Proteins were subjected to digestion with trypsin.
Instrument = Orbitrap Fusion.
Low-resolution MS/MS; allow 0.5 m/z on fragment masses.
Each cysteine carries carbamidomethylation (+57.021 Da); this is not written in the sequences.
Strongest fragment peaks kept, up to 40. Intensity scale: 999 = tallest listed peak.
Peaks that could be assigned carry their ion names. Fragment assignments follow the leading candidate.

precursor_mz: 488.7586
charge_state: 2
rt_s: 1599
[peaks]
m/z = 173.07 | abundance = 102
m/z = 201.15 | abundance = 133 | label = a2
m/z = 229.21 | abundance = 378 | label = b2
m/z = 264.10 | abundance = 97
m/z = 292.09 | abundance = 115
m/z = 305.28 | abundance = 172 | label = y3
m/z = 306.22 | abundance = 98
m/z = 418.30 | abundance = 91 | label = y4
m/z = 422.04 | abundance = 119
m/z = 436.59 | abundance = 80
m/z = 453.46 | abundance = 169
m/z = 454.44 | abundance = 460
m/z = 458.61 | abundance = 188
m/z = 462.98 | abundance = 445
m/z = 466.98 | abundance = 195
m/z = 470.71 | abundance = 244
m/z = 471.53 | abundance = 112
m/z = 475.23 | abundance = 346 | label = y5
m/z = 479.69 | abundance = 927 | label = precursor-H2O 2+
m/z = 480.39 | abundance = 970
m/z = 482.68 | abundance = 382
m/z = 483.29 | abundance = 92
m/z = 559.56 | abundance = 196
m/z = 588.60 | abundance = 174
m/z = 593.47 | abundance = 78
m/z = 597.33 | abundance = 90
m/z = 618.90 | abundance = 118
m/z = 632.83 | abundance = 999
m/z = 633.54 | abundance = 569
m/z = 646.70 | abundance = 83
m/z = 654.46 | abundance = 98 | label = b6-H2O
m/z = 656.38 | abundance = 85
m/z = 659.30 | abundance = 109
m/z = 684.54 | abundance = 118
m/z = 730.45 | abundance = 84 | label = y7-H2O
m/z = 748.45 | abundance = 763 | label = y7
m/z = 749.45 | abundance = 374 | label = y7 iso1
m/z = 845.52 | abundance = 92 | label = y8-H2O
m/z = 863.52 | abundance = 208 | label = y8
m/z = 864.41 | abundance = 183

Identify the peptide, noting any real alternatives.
{"IDSWGIGTK": 0.99}

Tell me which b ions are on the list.
b2.